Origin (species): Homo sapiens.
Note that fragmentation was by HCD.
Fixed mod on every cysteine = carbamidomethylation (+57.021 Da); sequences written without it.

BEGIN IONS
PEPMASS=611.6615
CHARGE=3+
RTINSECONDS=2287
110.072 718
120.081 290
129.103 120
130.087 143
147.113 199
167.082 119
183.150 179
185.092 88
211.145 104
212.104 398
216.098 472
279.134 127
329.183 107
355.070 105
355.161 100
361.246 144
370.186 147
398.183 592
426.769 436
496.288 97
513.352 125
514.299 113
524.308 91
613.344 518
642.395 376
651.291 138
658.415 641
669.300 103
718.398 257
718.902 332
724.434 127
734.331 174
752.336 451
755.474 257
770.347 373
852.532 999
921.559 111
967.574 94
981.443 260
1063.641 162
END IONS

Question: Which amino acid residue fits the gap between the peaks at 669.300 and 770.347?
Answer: The separation is 101.047, consistent with threonine (T) at residue mass 101.048.

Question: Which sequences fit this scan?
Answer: [+42.0106]-AFHPSSTPNPLERPIK
Chance of being right: 0.99

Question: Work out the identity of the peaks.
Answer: 110.07 -> imm H; 120.08 -> imm F; 129.10 -> y1-H2O; 130.09 -> y1-NH3; 147.11 -> y1; 167.08 -> int(PS-H2O); 183.15 -> int(PL-CO); 185.09 -> int(PS); 211.15 -> int(PL); 212.10 -> int(PN); 370.19 -> a3; 398.18 -> b3; 426.77 -> y7++; 496.29 -> int(PLER); 513.35 -> y4; 642.40 -> y5; 651.29 -> b6-H2O; 669.30 -> b6; 718.40 -> y13++; 718.90 -> y13++ isotope; 752.34 -> b7-H2O; 755.47 -> y6; 770.35 -> b7; 852.53 -> y7; 981.44 -> b9